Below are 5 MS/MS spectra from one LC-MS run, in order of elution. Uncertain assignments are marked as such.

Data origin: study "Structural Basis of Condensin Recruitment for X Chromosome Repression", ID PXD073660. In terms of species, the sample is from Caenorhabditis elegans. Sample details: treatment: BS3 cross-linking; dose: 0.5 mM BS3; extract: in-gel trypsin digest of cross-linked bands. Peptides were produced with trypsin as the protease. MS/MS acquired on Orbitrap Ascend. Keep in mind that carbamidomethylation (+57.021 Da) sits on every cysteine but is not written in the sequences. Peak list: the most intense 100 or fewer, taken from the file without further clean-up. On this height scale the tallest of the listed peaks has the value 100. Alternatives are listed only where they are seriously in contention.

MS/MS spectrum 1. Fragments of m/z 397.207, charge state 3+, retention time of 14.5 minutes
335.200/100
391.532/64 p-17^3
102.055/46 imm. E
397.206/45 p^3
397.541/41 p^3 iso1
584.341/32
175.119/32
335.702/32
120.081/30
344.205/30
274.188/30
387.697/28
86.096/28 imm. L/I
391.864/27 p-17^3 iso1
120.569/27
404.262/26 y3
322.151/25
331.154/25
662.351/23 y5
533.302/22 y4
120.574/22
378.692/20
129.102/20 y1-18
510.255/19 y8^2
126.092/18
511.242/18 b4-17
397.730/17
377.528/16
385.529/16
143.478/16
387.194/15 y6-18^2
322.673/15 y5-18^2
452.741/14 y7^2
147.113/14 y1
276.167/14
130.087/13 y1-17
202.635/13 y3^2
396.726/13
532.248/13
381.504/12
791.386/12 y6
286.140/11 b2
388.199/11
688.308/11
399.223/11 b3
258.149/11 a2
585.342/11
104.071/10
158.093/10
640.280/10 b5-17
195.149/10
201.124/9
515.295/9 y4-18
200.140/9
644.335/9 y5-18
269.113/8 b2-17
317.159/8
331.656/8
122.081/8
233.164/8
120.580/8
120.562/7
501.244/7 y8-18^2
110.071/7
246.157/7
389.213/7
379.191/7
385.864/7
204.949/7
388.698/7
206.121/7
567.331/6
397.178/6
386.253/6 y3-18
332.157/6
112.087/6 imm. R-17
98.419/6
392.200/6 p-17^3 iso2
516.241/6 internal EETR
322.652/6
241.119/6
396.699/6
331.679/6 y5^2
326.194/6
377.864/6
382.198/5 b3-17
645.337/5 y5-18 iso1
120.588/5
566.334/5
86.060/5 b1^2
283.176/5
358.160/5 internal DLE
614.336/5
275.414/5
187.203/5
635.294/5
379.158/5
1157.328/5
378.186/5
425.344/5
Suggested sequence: [Acetyl]-KDLEEETRK
Estimated confidence: 90%
Other candidates: -
Calculated monoisotopic mass: 1188.5986 Da
Intensity explained: 41%
Bonds covered: 7 of 8
Protein match: Condensin complex subunit capg-1 (capg-1, G5EFJ4)
Residues whose order the peaks leave open: T7-R8

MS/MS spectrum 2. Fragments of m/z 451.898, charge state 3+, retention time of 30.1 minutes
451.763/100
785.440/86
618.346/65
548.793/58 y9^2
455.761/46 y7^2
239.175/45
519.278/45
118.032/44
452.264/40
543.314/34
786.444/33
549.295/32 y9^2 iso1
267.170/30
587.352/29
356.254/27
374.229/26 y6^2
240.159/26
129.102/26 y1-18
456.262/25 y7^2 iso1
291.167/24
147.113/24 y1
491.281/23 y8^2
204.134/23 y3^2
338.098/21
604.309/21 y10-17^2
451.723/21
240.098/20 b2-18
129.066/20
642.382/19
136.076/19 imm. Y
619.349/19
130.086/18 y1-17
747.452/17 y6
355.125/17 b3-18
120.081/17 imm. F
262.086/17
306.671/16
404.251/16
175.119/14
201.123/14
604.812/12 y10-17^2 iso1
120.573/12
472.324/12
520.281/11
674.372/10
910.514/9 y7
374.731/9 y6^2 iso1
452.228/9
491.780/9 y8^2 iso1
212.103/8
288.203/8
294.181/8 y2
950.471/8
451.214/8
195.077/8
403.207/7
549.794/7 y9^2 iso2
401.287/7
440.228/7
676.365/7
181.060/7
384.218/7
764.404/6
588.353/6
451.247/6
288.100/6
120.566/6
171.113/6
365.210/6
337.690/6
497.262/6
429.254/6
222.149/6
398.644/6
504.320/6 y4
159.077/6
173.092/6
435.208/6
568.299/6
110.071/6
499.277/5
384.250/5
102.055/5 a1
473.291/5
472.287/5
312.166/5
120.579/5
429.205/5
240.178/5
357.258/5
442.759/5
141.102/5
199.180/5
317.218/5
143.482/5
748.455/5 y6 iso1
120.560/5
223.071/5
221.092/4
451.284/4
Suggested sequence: EQDAYSRPLFK
Estimated confidence: 99%
Other candidates: -
Calculated monoisotopic mass: 1352.6725 Da
Intensity explained: 30%
Bonds covered: 8 of 10
Protein match: Condensin complex subunit 1 (dpy-28, Q9U2M1)
Residues whose order the peaks leave open: E1-Q2, S6-R7

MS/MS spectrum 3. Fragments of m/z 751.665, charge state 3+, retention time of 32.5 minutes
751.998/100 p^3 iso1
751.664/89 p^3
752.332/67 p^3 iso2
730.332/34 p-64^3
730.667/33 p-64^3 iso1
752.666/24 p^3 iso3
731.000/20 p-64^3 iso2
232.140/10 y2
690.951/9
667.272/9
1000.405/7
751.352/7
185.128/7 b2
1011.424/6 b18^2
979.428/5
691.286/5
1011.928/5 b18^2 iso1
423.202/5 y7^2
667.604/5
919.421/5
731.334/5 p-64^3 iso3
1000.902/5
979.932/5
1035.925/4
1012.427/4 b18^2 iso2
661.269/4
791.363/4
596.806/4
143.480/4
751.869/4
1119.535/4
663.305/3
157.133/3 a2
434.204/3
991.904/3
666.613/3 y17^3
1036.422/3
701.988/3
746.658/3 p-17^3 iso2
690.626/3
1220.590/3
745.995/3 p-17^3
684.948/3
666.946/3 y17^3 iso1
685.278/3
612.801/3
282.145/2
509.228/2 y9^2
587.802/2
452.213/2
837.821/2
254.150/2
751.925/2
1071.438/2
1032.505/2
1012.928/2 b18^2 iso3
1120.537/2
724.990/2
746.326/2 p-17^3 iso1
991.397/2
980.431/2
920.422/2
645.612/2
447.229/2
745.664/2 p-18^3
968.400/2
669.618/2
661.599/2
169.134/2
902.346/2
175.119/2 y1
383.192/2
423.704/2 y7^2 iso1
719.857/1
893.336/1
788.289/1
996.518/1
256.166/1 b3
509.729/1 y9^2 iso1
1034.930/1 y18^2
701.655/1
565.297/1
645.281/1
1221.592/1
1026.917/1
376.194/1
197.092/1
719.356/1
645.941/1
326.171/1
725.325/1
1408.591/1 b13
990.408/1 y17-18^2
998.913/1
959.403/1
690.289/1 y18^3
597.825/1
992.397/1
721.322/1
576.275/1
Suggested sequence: LAAPVEVEEM[Oxidation]EGDNNRNDGR, carrying a sodium ion in place of a proton (+21.982 Da) at an undetermined site
Estimated confidence: 40%
Other candidates: -

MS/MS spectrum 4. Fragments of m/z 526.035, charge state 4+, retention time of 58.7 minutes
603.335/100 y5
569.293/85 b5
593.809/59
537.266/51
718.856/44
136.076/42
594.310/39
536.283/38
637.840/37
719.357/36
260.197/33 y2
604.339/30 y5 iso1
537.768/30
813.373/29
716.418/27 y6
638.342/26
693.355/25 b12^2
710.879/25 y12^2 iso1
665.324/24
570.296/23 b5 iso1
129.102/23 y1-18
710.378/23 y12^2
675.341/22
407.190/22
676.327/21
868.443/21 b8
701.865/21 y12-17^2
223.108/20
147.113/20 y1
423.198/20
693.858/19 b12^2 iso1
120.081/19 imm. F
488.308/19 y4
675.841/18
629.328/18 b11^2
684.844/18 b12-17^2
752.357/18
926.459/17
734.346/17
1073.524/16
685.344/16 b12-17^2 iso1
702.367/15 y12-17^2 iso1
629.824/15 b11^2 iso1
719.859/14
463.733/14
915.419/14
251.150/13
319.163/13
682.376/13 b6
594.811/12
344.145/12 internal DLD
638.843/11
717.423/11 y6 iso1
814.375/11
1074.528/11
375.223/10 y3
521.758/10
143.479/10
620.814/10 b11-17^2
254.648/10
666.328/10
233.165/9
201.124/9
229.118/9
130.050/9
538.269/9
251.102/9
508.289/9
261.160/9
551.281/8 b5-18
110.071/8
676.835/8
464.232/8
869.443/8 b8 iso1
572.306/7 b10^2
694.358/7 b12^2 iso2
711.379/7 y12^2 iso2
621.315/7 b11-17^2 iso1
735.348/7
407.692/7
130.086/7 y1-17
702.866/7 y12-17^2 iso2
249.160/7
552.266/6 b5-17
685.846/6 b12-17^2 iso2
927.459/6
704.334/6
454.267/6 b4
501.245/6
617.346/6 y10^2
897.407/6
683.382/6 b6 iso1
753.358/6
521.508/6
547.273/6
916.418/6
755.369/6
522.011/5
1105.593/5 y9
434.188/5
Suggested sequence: [Delta:H(2)C(2)]-KGIEDLGEKFNQLDLDLK
Estimated confidence: 85%
Other candidates: -
Calculated monoisotopic mass: 2100.1103 Da
Intensity explained: 43%
Bonds covered: 13 of 17
Protein match: Mitotic chromosome and X-chromosome-associated protein mix-1 (mix-1, Q09591)
Residues whose order the peaks leave open: K1-E4, G7-E8

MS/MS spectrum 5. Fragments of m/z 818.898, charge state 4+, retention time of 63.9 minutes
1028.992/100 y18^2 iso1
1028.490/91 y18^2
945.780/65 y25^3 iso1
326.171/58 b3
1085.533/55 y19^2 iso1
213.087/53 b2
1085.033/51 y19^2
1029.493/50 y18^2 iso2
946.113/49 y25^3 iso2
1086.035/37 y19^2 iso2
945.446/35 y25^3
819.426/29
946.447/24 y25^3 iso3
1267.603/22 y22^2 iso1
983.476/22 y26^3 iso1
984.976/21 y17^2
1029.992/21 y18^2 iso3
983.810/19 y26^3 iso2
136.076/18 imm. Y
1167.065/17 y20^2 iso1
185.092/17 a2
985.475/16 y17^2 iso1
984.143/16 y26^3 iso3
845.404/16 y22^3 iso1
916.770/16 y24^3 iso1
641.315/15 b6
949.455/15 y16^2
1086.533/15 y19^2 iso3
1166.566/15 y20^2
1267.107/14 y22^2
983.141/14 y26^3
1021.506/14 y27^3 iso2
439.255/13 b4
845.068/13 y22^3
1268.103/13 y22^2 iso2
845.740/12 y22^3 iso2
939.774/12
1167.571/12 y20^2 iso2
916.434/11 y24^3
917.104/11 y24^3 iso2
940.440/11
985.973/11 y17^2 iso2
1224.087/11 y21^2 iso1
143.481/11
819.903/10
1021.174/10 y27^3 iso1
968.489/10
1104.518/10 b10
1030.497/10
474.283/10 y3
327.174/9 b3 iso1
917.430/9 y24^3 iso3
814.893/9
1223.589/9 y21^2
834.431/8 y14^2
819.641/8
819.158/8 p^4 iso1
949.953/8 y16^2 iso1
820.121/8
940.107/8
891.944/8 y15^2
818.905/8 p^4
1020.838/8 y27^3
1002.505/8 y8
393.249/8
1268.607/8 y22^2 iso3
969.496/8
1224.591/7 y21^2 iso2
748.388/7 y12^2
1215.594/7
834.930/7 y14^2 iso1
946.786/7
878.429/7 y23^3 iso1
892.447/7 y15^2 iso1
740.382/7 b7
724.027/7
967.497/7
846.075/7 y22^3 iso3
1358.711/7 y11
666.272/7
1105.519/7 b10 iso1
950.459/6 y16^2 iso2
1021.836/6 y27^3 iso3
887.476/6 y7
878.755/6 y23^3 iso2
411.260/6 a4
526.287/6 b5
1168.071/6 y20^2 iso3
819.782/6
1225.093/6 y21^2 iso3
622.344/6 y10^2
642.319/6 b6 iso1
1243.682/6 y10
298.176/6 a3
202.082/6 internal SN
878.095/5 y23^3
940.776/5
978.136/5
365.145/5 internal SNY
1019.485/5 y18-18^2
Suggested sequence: [Delta:H(2)C(2)]-ADLLSDVSNYISADDTAHDLKDANIDWLR
Estimated confidence: 90%
Other candidates: -
Calculated monoisotopic mass: 3271.5633 Da
Intensity explained: 88%
Bonds covered: 20 of 28
Protein match: Condensin complex subunit dpy-26 (dpy-26, G5EGE9)
Residues whose order the peaks leave open: A1-D2, T16-A17, L20-K21, A23-D26, W27-R29